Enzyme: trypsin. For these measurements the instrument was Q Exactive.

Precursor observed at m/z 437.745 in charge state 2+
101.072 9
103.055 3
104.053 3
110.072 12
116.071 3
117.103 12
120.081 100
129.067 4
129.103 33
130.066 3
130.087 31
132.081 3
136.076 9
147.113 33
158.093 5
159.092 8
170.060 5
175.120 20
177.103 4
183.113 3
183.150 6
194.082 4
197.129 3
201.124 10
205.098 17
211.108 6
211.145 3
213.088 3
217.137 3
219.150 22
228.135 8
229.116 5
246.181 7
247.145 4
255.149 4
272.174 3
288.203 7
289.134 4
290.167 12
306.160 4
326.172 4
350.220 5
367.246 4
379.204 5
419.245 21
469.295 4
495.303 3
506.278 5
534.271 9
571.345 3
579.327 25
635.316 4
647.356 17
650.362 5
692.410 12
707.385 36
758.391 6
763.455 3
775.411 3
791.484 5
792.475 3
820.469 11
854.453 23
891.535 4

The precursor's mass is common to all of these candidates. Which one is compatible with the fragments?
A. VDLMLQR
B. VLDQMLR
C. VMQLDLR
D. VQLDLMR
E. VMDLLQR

Option D: VQLDLMR.

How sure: very strong, 99%
Ions assigned:
| m/z | ion |
|---|---|
| 101.072 | immonium Q |
| 104.053 | immonium M |
| 158.093 | y1-17 |
| 175.120 | y1 |
| 211.108 | b2-17 |
| 228.135 | b2 |
| 289.134 | y2-17 |
| 306.160 | y2 |
| 379.204 | y6-18(2+) |
| 419.245 | y3 |
| 534.271 | y4 |
| 647.356 | y5 |
| 758.391 | y6-17 |
| 775.411 | y6 |